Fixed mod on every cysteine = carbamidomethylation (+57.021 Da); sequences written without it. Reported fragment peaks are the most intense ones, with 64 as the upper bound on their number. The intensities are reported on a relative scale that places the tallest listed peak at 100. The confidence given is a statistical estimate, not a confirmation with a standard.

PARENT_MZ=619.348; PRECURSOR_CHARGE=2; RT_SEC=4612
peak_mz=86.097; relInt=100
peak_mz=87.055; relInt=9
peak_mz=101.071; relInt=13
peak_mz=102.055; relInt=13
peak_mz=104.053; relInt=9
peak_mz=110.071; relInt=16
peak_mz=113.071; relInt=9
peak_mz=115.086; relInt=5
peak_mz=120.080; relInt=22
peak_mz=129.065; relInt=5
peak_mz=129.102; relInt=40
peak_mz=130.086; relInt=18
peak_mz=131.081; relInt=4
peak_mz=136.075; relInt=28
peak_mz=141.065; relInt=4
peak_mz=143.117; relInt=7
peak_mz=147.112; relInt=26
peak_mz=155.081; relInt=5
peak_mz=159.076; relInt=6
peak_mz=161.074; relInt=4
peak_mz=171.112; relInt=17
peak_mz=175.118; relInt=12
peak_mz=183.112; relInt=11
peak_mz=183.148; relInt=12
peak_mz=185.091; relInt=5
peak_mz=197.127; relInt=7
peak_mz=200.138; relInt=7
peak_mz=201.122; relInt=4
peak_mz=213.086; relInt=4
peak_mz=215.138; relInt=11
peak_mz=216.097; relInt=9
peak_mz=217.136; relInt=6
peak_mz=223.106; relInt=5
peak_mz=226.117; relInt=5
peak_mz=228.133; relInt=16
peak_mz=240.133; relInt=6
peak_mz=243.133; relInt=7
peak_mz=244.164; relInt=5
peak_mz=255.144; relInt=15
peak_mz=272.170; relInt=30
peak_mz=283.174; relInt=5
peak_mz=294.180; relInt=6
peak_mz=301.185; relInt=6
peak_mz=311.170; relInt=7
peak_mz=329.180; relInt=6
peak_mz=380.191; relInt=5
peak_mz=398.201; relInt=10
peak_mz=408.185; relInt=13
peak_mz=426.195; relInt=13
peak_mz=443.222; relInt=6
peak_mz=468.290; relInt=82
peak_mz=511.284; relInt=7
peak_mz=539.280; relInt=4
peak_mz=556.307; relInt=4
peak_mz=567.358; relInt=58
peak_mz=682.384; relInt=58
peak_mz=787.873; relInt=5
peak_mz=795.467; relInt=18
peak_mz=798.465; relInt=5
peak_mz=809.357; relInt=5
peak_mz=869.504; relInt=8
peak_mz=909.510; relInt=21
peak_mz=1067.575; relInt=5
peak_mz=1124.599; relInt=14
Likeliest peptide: LGGTNLDVPVPR
Assignment confidence: near certain
Alternatives: nothing close
Modified residues: none
Theoretical neutral mass: 1236.6826 Da
Cleavages seen: 10 of 11
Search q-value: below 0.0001
Protein: Far upstream element-binding protein 3-like (LOC115581238, A0A671TP45)
Position in protein: 254-265
Neutral mass: 1236.681 Da
Residues whose order the peaks leave open: P9-V10
Identified fragments:
Imm-L/I 86.097
Imm-N 87.055
GT-28 internal 131.081
GT-18 internal 141.065
a2 143.117
GT internal 159.076
b2 171.112
y1 175.118
VP internal 197.127
a3 200.138
TN internal 216.097
b3 228.133
y2-17 255.144
y2 272.170
PVP internal 294.180
a4 301.185
b4-18 311.170
b4 329.180
b5-17 426.195
b5 443.222
y4 468.290
b6-17 539.280
b6 556.307
y5 567.358
y6 682.384
y7 795.467
y8 909.510
y10 1067.575
y11 1124.599

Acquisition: Sample species: Sparus aurata. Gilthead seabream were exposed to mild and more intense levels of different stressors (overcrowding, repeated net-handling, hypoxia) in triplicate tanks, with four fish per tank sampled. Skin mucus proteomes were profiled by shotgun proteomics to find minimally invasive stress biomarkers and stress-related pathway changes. The sample: material: skin mucus; treatment: hypoxia. Enzyme: trypsin. Spectrometer: Q Exactive.